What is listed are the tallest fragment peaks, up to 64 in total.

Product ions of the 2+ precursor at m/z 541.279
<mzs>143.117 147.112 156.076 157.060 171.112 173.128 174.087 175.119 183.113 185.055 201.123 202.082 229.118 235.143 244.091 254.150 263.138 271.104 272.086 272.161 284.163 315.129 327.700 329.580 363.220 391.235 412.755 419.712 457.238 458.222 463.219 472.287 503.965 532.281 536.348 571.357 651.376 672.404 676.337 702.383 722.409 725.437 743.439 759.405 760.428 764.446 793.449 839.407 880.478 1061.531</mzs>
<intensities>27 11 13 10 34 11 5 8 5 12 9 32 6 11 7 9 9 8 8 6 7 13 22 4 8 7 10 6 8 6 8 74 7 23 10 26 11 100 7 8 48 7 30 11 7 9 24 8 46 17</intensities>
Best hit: SNSAADLYIK 99%
PTMs: none
Molecular formula: C47H76N12O17
Calculated mass: 1080.5451 Da
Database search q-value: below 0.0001
Protein's organism: Homo sapiens
Specificity: one end was not made by the enzyme
Stretches of unproven order: S1-N2, L7-I9
Interpreted peaks:
  147.112 y1
  174.087 a2
  185.055 b2-17
  202.082 b2
  271.104 b3-18
  272.086 b3-17
  463.219 int ADLY
  532.281 precursor-18^2+
  536.348 y4
  651.376 y5
  722.409 y6
  793.449 y7
  880.478 y8

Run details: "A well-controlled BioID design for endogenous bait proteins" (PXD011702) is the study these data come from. The specimen is from Homo sapiens. Conditions of this sample: strain: HCT116; material: cells; treatment: doxorubicin and biotin; dose: doxorubicin 1 µM; biotin 50 µM; time: 24 h; medium: McCoy's 5A with dialyzed FBS; extract: streptavidin enrichment of biotinylated proteins. Digest: trypsin. Instrument: Q Exactive. Processing: isotope clusters collapsed and converted to charge 1; other peaks left as measured.